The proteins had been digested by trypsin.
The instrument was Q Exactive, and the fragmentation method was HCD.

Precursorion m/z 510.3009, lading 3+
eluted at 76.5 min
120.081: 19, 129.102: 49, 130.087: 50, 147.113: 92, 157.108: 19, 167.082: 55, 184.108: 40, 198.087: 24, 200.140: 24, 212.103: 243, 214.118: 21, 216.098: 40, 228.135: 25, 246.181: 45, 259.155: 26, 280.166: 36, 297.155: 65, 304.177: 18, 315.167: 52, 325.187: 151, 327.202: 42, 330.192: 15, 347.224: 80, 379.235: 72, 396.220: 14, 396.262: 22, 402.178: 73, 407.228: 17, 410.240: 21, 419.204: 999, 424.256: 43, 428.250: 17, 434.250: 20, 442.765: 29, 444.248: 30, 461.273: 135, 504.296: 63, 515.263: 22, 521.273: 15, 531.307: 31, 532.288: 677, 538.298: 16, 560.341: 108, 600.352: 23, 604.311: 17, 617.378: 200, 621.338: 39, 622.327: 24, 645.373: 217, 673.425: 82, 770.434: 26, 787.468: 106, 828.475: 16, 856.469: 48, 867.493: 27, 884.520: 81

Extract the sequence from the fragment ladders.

Precursor m/z 510.3009 at 3+ works out to 1527.881 Da neutral mass.

y series from the C-terminal end, starting value H2O + H+ (19.018):
y1 147.113: +128.095 = K
y2 246.181: +99.068 = V
y4 461.273: +215.092 = a gap consistent with N + T, or Q + S
y5 560.341: +99.068 = V
y6 673.425: +113.084 = L/I
y7 787.468: +114.043 = N
y8 884.520: +97.052 = P
What remains between the final y ion and the whole peptide (MH+)? 644.37 = a stretch of undetermined residues

b-ion series, N-terminus onward, starting at 1.007 (a proton):
b2 304.177: +303.170 = a gap consistent with F + R
b3 419.204: +115.027 = D
b4 532.288: +113.084 = L/I
b5 645.373: +113.085 = L/I
b7 856.469: +211.096 = a gap consistent with N + P

These steps get as far as <gap 303.170>DLLPNLV<gap 215.092>VK, leaving the gaps open. L = Leu or Ile.

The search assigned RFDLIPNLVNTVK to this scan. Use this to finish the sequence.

Gap 303.170 -> RF (303.170)
Gap 215.092 -> NT (215.091)
Its calculated mass is 1527.877 Da, and the precursor gives 1527.881.

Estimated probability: 0.99
Fragment ions: 419.20: b3, 532.29: b4, 212.10: int. PN, 645.37: b5, 617.38: a5, 325.19: int. IPN, 461.27: y4, 560.34: y5, 787.47: y7, 147.11: y1, 673.43: y6, 884.52: y8, 402.18: b3-NH3, 297.16: int. VNT-H2O, 504.30: parent-H2O+++, 315.17: int. VNT, 130.09: y1-NH3, 129.10: y1-H2O, 856.47: b7, 246.18: y2, 424.26: int. PNLV, 327.20: int. NLV, 216.10: int. NT, 184.11: int. PN-CO, 444.25: y4-NH3, 442.77: y8++, 867.49: y8-NH3, 770.43: y7-NH3, 228.14: int. NL, 200.14: int. NL-CO, 198.09: int. NT-H2O, 515.26: b4-NH3, 214.12: int. VN, 434.25: y8-NH3++, 120.08: immonium F, 304.18: b2, 428.25: int. LVNT, 538.30: int. PNLVN, 828.48: a7